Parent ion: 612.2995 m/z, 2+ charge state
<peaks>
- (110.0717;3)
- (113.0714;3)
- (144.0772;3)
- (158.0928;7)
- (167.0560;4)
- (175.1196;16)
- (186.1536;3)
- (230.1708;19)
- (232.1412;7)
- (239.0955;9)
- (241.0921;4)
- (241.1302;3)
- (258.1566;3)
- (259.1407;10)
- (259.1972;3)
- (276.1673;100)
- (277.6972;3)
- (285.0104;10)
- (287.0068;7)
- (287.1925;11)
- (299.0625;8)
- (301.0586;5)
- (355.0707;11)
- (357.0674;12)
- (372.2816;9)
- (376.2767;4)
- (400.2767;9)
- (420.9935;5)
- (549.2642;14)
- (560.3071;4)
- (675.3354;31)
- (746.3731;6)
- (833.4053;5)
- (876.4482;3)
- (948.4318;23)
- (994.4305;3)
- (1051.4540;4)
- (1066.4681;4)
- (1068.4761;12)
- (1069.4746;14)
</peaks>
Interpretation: (tmt)-GIC(cam)N(deam)ASDTR [firm, 99%]
Mods: a TMT 6/10/11-plex tag on the N-terminus, carbamidomethylation on C3 and deamidation on N4; Formula: C45[13C]4H83N14[15N]O19S; Theoretical neutral mass: 1222.5815 Da; Matched intensity: 65%; Species: Mus musculus; Residues the ladder does not order: none
Fragment matches: 175.12 (y1), 276.17 (y2), 549.26 (y5), 287.19 (b1), 400.28 (b2), 560.31 (b3), 675.34 (b4), 746.37 (b5), 833.41 (b6), 948.43 (b7), 158.09 (y1-NH3), 258.16 (y2-H2O), 259.14 (y2-NH3), 259.20 (a1), 372.28 (a2), 230.17 (cleaved tag)

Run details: Taxon: Mus musculus. Recorded for this sample: strain: C57BL/6J; material: pancreatic islets.